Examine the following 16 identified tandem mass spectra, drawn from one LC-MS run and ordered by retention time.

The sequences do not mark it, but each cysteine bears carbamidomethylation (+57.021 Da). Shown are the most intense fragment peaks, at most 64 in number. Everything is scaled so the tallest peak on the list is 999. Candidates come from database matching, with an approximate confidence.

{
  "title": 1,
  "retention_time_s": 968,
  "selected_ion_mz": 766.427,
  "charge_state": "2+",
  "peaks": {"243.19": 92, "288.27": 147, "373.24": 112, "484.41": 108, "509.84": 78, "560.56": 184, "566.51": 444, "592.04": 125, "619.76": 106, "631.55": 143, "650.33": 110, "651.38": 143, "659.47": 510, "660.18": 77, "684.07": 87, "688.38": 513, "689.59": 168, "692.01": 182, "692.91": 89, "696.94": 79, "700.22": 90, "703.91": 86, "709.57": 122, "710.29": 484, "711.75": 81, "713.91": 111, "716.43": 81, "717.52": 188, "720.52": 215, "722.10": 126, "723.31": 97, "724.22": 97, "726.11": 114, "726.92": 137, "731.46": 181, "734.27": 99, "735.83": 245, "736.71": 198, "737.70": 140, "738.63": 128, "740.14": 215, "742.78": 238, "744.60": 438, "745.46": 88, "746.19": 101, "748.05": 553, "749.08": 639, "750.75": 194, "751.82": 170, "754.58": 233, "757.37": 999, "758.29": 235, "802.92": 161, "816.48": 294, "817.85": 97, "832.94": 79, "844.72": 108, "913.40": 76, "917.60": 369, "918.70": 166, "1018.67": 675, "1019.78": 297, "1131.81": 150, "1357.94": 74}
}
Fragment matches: 757.37 = parent-H2O++; 1018.67 = y(8); 688.38 = y(5); 659.47 = y(11)++; 710.29 = y(12)++; 566.51 = y(9)++; 917.60 = y(7); 1019.78 = y(8) 13C; 816.48 = y(6); 560.56 = y(4); 918.70 = y(7) 13C; 1131.81 = y(9); 373.24 = a(4); 844.72 = b(8); 716.43 = b(7); 509.84 = y(8)++; 1357.94 = b(12)
Match: ITGEITTKQEQKR (near certain)

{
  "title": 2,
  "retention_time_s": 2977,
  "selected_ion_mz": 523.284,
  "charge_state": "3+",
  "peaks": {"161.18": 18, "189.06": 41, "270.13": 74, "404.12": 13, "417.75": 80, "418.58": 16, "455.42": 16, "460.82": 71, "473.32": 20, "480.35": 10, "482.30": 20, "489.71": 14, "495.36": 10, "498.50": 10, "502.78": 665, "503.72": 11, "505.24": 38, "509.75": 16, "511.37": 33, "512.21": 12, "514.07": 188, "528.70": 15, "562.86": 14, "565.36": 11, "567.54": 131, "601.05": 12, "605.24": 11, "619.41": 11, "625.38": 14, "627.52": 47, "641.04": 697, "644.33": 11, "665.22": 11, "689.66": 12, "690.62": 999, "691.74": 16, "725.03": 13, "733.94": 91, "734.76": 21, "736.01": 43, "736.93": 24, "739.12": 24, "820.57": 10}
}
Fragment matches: 690.62 = y(12)++; 641.04 = y(11)++; 567.54 = y(10)++; 733.94 = y(13)++; 417.75 = y(7)++; 270.13 = b(3)-H2O; 189.06 = b(2); 482.30 = y(8)++; 473.32 = y(8)-H2O++
Match: TSVFVAEPKESFVK (near certain)

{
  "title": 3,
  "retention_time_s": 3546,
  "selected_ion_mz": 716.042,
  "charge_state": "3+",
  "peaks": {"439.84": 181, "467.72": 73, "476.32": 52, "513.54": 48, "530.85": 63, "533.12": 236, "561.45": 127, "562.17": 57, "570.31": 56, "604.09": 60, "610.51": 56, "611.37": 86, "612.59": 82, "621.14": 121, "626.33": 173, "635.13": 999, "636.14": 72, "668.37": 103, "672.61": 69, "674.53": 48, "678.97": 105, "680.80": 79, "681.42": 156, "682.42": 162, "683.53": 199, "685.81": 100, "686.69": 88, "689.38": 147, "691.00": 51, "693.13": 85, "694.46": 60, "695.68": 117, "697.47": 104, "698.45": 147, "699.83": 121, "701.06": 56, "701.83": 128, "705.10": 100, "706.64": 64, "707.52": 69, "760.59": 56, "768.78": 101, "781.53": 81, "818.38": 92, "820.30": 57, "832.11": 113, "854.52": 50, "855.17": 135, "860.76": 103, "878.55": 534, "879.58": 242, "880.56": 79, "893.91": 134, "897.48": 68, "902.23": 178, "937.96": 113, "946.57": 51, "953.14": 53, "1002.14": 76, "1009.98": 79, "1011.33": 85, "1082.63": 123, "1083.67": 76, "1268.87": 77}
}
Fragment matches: 635.13 = b(11)++; 878.55 = y(7); 879.58 = y(7) 13C; 533.12 = b(9)++ or y(9)-H2O++; 683.53 = b(12)++; 439.84 = y(7)++; 682.42 = y(5); 561.45 = b(10)++; 1082.63 = y(9); 768.78 = b(14)++; 611.37 = y(4); 781.53 = y(6); 1268.87 = b(11); 1083.67 = y(9) 13C; 953.14 = y(16)++; 476.32 = b(8)++; 513.54 = y(8)++
Match: KLKDVHETLGFPVAFECR (near certain)

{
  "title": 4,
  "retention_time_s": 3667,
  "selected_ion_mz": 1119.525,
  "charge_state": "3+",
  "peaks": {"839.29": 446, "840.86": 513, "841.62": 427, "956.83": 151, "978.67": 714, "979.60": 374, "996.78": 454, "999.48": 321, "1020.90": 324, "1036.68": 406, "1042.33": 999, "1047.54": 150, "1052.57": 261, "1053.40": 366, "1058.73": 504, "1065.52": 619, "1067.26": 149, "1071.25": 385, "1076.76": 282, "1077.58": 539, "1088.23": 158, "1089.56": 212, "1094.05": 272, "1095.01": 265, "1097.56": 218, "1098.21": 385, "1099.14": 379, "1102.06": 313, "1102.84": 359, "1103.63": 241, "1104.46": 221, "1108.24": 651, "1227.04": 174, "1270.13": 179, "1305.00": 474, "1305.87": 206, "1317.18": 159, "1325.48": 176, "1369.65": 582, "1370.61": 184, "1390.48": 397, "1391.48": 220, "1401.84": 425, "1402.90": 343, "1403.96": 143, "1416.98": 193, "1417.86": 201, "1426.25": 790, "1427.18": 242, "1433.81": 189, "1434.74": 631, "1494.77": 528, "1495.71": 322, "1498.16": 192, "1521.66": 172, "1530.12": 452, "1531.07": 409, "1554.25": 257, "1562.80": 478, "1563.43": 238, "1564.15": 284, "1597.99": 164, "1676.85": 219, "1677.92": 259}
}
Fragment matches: 978.67 = y(15)++; 1305.00 = b(22)++; 996.78 = y(24)+++; 1530.12 = y(25)++; 839.29 = b(15)++; 1401.84 = b(13); 1390.48 = y(22)++; 1402.90 = b(13) 13C; 1677.92 = b(15) 13C; 1676.85 = b(15); 1498.16 = b(25)++; 1433.81 = b(24)++
Match: NALAHALQSSRHDCDLLREQYEEEQESK (very likely)

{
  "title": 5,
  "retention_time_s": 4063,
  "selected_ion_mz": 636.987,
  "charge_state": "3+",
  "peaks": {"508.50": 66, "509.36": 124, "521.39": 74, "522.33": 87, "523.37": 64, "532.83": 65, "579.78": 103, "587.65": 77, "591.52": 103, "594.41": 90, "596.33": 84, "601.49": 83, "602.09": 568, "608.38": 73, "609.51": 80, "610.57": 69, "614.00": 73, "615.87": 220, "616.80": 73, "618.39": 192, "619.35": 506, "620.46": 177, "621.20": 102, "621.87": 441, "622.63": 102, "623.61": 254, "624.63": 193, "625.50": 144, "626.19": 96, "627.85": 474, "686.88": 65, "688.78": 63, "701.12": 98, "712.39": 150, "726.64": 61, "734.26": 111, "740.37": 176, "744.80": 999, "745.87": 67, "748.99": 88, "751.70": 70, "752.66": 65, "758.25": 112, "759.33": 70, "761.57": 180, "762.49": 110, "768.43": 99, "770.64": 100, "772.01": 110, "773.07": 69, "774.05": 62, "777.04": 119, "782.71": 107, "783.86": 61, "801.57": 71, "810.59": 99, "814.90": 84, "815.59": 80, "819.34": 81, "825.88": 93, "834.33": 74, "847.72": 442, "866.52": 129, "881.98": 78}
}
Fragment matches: 866.52 = y(7); 509.36 = y(4); 782.71 = b(13)++; 579.78 = b(10)++; 701.12 = b(12)++; 522.33 = b(9)++; 801.57 = b(7)
Match: LEKSIDDLEDELYAQK (very likely)

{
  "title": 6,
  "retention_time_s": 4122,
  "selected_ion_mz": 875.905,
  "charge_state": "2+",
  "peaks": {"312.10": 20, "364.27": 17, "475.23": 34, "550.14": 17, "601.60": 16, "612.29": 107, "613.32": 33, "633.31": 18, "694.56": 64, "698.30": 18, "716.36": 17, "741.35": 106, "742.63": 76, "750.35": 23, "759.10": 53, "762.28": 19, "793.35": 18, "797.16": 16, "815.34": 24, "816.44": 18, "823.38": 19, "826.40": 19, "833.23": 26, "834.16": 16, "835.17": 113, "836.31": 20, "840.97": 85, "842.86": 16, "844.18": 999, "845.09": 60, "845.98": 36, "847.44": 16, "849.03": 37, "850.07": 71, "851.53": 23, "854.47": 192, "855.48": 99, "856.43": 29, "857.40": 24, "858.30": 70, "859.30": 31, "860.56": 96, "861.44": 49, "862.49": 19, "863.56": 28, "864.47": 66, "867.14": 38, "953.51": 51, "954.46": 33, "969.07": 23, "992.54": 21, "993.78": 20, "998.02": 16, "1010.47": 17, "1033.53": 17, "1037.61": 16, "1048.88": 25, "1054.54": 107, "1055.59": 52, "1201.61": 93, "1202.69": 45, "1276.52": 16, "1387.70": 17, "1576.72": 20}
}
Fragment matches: 854.47 = y(6); 1054.54 = y(8); 612.29 = y(4); 741.35 = y(5); 855.48 = y(6) 13C; 1201.61 = y(9); 694.56 = y(10)++; 759.10 = y(11)++; 1055.59 = y(8) 13C; 953.51 = y(7); 1202.69 = y(9) 13C; 867.14 = parent-H2O++; 475.23 = y(3); 954.46 = y(7) 13C; 613.32 = y(4) 13C; 992.54 = b(8)-H2O; 312.10 = y(2); 1576.72 = b(12); 1010.47 = b(8); 1276.52 = b(10)
Match: SM(ox)EWFTVIEHYHR (near certain)

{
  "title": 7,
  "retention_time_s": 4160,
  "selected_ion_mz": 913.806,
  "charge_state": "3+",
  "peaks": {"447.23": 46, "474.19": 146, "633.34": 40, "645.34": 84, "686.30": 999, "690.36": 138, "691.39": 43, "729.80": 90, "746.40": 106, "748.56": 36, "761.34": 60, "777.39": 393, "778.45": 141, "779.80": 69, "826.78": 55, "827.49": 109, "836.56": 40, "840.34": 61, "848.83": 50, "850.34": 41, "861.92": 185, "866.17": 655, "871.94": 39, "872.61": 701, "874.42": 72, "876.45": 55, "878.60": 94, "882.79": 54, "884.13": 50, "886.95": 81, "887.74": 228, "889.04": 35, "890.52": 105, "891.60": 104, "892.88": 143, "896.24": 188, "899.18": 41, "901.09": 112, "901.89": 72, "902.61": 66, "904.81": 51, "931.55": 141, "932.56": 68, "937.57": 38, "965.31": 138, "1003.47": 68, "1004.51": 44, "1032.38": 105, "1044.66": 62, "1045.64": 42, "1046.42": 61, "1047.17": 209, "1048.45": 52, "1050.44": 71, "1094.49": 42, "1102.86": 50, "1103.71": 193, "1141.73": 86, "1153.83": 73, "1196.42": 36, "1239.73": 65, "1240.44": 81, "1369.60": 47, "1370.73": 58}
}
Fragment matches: 686.30 = y(13)++; 896.24 = b(17)-H2O++; 931.55 = y(8); 965.31 = y(18)++; 901.09 = y(17)++; 746.40 = y(6); 729.80 = y(14)++ or y(20)-H2O+++; 645.34 = y(5); 874.42 = y(7); 1050.44 = b(9)-H2O; 932.56 = y(8) 13C; 1239.73 = y(23)++; 1044.66 = y(9); 1370.73 = y(13); 1369.60 = b(12); 1045.64 = y(9) 13C; 836.56 = y(16)++; 1196.42 = y(22)++
Match: NFSSVLYKEDVSPGTAIGKTPEMLR (near certain)

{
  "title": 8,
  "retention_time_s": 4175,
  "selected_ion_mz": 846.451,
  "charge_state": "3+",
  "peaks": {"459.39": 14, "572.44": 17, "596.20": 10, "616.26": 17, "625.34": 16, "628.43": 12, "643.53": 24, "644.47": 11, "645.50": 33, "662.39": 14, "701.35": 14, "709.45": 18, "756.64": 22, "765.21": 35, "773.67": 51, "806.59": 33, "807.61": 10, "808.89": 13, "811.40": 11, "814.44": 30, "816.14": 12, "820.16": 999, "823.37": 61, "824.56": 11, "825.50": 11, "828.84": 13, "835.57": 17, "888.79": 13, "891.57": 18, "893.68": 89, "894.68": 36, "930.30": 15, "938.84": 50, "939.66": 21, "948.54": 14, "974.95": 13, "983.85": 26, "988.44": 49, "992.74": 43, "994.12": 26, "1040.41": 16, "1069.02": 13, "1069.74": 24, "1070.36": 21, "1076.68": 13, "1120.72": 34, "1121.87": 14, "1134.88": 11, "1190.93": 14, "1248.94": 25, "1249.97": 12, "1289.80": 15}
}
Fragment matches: 893.68 = y(9); 773.67 = b(14)++; 938.84 = y(18)++; 988.44 = y(19)++; 992.74 = y(10); 894.68 = y(9) 13C; 1120.72 = y(11); 806.59 = y(8); 983.85 = b(18)++; 1248.94 = y(12); 643.53 = y(7); 1069.74 = y(20)++; 756.64 = y(21)+++; 1289.80 = b(12); 1121.87 = y(11) 13C; 1249.97 = y(12) 13C; 644.47 = y(7) 13C; 807.61 = y(8) 13C
Match: VGNEYVTKGQNVQQVSYAIGALAK (near certain)

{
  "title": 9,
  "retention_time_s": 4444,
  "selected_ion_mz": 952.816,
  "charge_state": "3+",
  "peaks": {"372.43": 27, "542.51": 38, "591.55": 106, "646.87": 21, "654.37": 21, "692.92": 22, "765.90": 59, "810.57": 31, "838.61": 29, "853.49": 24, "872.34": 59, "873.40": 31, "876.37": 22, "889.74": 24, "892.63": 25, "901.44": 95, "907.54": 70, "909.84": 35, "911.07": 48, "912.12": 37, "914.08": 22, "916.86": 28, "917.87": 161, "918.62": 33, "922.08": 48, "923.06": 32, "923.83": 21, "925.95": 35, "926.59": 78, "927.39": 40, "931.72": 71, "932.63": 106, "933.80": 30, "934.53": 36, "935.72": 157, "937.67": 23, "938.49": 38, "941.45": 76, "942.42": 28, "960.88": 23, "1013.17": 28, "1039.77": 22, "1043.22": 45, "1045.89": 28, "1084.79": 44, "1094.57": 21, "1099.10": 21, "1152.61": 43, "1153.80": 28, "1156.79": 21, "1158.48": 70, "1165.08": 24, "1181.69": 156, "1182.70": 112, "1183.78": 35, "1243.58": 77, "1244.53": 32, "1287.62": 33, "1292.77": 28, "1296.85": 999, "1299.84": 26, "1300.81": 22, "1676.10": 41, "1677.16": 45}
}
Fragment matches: 935.72 = b(16)++; 1181.69 = y(11); 1182.70 = y(11) 13C; 591.55 = y(11)++; 901.44 = y(24)-H2O+++ or y(16)-NH3++; 1677.16 = b(14) 13C; 1084.79 = y(10); 1152.61 = b(10); 1676.10 = b(14); 542.51 = y(5); 934.53 = b(8)-H2O; 909.84 = y(16)++; 838.61 = b(14)++; 1153.80 = b(10) 13C; 1045.89 = y(19)++; 372.43 = y(3); 1299.84 = b(11); 1039.77 = b(9); 1300.81 = b(11) 13C; 654.37 = b(5)
Match: HQPYQLNASLFTFQPPDSKDGLPQK (very likely)

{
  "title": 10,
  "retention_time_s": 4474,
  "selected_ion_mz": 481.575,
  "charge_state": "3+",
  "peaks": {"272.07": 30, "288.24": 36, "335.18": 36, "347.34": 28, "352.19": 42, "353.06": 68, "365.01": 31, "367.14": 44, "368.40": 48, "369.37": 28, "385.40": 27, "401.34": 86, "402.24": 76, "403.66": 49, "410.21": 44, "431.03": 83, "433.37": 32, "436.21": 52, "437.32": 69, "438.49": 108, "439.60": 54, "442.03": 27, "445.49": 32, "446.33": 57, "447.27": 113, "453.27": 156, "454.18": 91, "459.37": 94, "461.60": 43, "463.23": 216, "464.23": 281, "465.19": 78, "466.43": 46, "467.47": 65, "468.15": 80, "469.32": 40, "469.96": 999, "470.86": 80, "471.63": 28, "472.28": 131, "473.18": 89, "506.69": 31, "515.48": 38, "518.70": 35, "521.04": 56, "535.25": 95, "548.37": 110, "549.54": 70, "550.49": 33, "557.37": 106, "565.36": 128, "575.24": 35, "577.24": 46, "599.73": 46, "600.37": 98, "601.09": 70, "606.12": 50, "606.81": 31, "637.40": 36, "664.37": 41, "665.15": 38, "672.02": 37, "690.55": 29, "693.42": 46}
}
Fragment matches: 565.36 = y(4); 548.37 = y(4)-NH3 or y(8)-H2O++; 557.37 = y(8)++; 693.42 = y(5); 288.24 = y(2)
Match: ESIFCIQYNIR (very likely)

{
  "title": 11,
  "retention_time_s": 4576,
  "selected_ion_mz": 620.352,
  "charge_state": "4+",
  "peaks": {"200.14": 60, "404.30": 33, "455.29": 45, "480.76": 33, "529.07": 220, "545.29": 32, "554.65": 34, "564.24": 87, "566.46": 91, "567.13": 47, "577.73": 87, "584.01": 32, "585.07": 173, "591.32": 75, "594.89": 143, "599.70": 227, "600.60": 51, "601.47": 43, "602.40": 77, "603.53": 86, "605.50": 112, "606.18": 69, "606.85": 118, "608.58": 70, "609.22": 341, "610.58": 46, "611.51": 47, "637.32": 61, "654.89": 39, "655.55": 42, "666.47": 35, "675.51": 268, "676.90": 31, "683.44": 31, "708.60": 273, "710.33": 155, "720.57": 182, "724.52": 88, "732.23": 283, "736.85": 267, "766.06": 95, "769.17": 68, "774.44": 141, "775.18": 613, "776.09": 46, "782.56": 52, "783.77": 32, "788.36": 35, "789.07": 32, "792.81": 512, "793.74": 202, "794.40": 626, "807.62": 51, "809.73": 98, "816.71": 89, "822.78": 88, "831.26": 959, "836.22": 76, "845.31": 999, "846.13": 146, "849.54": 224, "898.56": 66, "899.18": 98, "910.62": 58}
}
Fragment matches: 775.18 = y(20)+++ or b(15)++; 792.81 = y(13)++; 599.70 = y(15)+++; 566.46 = y(14)+++; 898.56 = y(15)++; 782.56 = b(8); 683.44 = b(7)
Match: VGEAVNLVIPFQGKPRPELTWK (very likely)

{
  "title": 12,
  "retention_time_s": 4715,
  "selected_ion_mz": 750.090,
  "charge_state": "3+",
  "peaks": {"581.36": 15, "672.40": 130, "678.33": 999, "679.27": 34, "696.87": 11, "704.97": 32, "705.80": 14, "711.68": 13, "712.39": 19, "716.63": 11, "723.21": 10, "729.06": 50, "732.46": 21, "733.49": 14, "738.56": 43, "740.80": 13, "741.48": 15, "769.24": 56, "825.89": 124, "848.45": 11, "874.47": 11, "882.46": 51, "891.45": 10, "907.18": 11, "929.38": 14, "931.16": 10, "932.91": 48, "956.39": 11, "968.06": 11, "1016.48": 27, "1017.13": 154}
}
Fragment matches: 678.33 = y(18)+++; 672.40 = y(18)-H2O+++ or y(18)-NH3+++; 825.89 = y(14)++; 769.24 = y(13)++; 932.91 = y(16)++; 704.97 = y(12)++; 1016.48 = y(18)++
Match: SEPATLLQPVTIREIVEQPK (very likely)

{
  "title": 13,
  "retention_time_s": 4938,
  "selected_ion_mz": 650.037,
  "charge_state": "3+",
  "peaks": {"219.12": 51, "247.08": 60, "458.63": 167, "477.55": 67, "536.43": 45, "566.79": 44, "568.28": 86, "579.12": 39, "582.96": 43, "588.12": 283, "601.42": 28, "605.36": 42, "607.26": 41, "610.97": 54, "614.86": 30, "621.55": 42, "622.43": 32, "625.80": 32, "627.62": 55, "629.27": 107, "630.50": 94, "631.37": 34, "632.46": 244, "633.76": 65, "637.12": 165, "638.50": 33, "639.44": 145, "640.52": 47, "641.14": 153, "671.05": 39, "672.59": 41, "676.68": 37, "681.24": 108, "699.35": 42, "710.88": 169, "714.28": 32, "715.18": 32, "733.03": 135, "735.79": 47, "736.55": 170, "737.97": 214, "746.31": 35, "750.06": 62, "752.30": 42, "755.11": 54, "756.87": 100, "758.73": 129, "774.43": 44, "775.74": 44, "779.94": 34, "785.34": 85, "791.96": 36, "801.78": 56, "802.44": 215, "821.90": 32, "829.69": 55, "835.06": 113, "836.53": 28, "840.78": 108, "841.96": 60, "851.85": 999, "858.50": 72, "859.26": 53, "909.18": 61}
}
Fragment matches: 851.85 = y(14)++; 588.12 = y(9)++; 802.44 = y(13)++; 681.24 = y(11)++; 568.28 = y(14)+++; 247.08 = b(2); 219.12 = a(2); 774.43 = b(7); 671.05 = b(12)++; 836.53 = y(6)
Match: FVVELADPKLEVKWFK (very likely)

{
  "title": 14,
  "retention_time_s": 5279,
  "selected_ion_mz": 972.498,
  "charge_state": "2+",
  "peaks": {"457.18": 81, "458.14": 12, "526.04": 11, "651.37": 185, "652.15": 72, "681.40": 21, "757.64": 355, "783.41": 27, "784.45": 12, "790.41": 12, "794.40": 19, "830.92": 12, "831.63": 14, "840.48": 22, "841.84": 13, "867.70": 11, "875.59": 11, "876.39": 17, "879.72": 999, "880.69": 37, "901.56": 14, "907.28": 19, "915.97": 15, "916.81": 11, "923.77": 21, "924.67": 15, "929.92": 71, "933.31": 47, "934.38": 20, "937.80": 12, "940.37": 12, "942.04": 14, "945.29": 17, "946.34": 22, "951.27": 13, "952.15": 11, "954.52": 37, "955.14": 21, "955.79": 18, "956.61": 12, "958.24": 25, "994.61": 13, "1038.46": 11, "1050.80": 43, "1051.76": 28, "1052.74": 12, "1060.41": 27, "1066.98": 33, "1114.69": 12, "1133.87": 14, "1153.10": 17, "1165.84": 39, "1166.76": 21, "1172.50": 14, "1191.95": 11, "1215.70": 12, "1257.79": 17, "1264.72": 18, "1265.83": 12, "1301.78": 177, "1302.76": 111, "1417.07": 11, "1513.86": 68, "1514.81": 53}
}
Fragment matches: 879.72 = y(16)++; 757.64 = y(14)++; 651.37 = y(12)++; 1301.78 = y(12); 1302.76 = y(12) 13C; 1513.86 = y(14); 1514.81 = y(14) 13C; 681.40 = y(6); 923.77 = y(8); 924.67 = y(8) 13C
Match: SVPFPDPPLAEISFSNAR (near certain)

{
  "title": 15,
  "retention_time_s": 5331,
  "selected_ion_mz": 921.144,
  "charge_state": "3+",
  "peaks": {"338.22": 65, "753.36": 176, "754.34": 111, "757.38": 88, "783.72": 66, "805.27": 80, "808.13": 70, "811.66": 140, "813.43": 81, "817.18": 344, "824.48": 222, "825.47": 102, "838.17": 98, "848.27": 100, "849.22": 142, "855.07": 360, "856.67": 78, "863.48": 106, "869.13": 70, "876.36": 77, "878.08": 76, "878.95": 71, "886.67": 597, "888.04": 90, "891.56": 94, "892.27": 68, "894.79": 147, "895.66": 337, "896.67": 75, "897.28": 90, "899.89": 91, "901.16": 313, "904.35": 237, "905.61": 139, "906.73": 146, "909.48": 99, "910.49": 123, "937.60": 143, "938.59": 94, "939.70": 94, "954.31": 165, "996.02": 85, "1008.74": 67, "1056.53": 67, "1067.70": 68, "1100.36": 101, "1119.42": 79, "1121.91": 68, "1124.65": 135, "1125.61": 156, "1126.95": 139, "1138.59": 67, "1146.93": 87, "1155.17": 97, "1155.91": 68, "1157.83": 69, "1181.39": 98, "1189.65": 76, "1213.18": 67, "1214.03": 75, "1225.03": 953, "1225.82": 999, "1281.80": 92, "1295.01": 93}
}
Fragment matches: 1225.03 = y(23)++; 817.18 = y(23)+++; 824.48 = y(7); 753.36 = y(6); 954.31 = y(18)++; 937.60 = y(8); 1126.95 = y(21)++; 910.49 = y(17)++; 754.34 = y(6) 13C; 825.47 = y(7) 13C; 1155.17 = b(23)++; 938.59 = y(8) 13C; 813.43 = b(16)++; 1008.74 = y(9); 338.22 = y(2)
Match: ISIPVDMVSINAAKEGQALASNVDYR (very likely)

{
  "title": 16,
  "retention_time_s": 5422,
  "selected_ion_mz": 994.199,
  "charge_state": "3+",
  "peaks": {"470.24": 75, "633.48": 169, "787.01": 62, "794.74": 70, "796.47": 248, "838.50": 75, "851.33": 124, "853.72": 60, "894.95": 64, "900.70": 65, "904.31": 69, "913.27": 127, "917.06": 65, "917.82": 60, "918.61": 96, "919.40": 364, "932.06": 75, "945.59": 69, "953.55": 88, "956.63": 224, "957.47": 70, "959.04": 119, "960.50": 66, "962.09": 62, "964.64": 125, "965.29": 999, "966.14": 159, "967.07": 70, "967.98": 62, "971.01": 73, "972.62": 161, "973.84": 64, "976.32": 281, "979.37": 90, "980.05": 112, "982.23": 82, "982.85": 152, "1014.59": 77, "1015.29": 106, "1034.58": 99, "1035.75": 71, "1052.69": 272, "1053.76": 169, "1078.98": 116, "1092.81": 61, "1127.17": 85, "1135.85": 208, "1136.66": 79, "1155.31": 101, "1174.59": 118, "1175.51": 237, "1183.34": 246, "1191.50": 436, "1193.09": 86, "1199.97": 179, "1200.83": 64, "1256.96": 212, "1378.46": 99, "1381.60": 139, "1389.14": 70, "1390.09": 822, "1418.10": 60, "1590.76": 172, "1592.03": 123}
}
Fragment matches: 965.29 = y(16)++; 1052.69 = b(9); 1135.85 = y(19)++; 1199.97 = y(20)++; 1590.76 = y(13); 633.48 = y(5); 1053.76 = b(9) 13C; 1174.59 = b(20)++; 1078.98 = y(18)++; 1034.58 = b(9)-H2O; 953.55 = b(8); 982.23 = b(17)++; 1014.59 = y(17)++; 470.24 = b(4); 1389.14 = b(23)++; 904.31 = y(7); 787.01 = y(13)-H2O++; 1418.10 = b(24)++
Match: LLGWIQNKVPQLPITNFNRDWQDGK (near certain)

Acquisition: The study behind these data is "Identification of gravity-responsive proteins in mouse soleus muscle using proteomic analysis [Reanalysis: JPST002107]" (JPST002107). Sample species: Mus musculus. Soleus muscle proteins, apparently split into soluble and insoluble fractions, tryptic digestion, LC-MS/MS data-dependent acquisition on LTQ Orbitrap Elite; Mascot search against UniProt, 1% FDR; label-free quantification in Progenesis. Conditions of this sample: strain: C57BL/6J; material: soleus muscle; treatment: hindlimb unloading. Digestion of the proteins employed trypsin. Note that the instrument was LTQ Orbitrap Elite. Fragment tolerance: 0.5 m/z.